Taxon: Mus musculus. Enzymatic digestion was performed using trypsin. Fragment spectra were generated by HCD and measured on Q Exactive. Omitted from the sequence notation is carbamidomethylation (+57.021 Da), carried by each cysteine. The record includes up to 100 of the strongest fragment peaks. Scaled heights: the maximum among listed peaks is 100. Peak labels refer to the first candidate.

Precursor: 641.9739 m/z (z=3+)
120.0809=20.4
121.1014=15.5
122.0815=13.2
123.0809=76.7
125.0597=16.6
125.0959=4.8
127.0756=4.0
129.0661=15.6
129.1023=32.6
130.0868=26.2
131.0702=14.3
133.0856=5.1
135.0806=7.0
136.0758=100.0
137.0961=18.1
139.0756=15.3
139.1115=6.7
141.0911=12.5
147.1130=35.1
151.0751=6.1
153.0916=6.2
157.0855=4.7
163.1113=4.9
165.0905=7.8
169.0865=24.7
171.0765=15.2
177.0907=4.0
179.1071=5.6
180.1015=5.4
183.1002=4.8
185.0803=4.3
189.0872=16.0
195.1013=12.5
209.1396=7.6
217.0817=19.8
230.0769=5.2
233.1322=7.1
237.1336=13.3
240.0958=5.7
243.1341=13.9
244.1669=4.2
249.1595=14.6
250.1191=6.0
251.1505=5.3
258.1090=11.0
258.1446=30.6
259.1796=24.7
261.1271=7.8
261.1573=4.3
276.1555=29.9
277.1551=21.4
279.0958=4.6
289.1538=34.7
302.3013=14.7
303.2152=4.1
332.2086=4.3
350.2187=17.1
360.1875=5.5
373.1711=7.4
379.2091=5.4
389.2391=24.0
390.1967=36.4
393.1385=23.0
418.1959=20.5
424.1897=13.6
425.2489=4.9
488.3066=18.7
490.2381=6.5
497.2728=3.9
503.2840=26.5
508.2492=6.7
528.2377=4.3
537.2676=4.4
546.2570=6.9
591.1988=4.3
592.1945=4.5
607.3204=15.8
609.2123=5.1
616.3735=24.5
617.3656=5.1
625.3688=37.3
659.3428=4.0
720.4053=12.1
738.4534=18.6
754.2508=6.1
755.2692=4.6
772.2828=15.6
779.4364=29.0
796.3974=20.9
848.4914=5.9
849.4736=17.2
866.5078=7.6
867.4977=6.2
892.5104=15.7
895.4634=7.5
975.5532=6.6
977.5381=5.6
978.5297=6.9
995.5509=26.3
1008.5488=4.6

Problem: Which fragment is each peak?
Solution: 147.11 = y1 | 276.16 = y2 | 390.20 = y3 | 503.28 = y4 | 616.37 = y5 | 779.44 = y6 | 892.51 = y7 | 217.08 = b2 | 609.21 = b5 | 772.28 = b6 | 129.10 = y1-H2O | 130.09 = y1-NH3 | 258.14 = y2-H2O | 373.17 = y3-NH3 | 975.55 = y8-CH4SO | 591.20 = b5-H2O | 592.19 = b5-NH3 | 189.09 = a2 | 393.14 = int YDN | 424.19 = int YIM(ox) | 136.08 = Imm-Y

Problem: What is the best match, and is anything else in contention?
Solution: TDYDNYIM(ox)IYLINEK
ID confidence: near certain, 99%

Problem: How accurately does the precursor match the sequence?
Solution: Referenced to the computed m/z of 641.9730, the error is +1.4 ppm.

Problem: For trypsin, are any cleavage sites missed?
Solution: No.

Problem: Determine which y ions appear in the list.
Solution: y1, y2, y3, y4, y5, y6 and y7.

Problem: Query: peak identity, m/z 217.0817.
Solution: m/z: 217.0817 | Ion: b2 | Description: the first 2 residues (TD), charge 1+